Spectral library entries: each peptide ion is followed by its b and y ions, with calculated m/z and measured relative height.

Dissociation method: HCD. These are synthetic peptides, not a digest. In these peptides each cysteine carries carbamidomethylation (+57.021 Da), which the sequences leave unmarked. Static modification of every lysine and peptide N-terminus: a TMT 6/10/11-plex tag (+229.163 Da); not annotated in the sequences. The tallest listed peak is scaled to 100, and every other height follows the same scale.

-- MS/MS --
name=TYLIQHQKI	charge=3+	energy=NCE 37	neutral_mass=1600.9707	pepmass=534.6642
(132.102, 4.0) y1
(331.218, 10.0) b1
(377.742, 24.0) y4++
(489.360, 56.0) y2
(493.287, 11.0) b6++
(494.281, 48.0) b2
(557.316, 12.0) b7++
(607.365, 100.0) b3
(617.418, 58.0) y3
(720.449, 55.0) b4
(754.477, 33.0) y4
(848.508, 42.0) b5
(882.536, 7.0) y5

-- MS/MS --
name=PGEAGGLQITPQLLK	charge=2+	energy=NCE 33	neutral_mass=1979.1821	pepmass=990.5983
(376.276, 100.0) y1
(384.244, 11.0) b2
(489.360, 39.0) y2
(513.287, 53.0) b3
(584.324, 27.0) b4
(602.444, 23.0) y3
(641.346, 14.0) b5
(670.429, 2.0) y10++
(698.367, 19.0) b6
(730.502, 3.0) y4
(811.451, 22.0) b7
(827.555, 82.0) y5
(928.603, 27.0) y6
(939.510, 38.0) b8
(1041.687, 9.0) y7
(1052.594, 25.0) b9
(1153.641, 34.0) b10
(1169.745, 6.0) y8
(1282.830, 1.0) y9
(1339.851, 2.0) y10
(1378.753, 4.0) b12
(1396.873, 4.0) y11
(1467.910, 3.0) y12
(1491.837, 4.0) b13
(1604.921, 3.0) b14

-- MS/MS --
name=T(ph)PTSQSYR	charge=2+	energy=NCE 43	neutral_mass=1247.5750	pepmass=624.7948
(175.119, 98.0) y1
(338.182, 17.0) y2
(411.184, 25.0) b1
(425.214, 12.0) y3
(553.273, 14.0) y4
(640.305, 24.0) y5
(741.353, 35.0) y6
(838.405, 100.0) y7

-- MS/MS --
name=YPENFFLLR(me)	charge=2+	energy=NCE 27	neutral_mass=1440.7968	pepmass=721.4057
(189.135, 31.0) y1
(393.234, 100.0) b1
(525.293, 4.0) y8++
(619.329, 9.0) b3
(733.372, 6.0) b4
(823.482, 10.0) y6
(880.440, 10.0) b5
(1027.509, 9.0) b6
(1049.578, 85.0) y8
(1140.593, 13.0) b7
(1253.677, 19.0) b8

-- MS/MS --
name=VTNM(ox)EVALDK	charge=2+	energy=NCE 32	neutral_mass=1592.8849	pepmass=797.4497
(329.239, 45.0) b1
(376.276, 100.0) y1
(430.286, 19.0) b2
(491.303, 22.0) y2
(544.329, 14.0) b3
(604.387, 19.0) y3
(675.424, 35.0) y4
(691.365, 2.0) b4
(774.492, 22.0) y5
(820.407, 9.0) b5
(903.535, 12.0) y6
(919.476, 8.0) b6
(990.513, 7.0) b7
(1050.570, 4.0) y7
(1103.597, 5.0) b8
(1164.613, 4.0) y8
(1218.624, 15.0) b9
(1265.661, 9.0) y9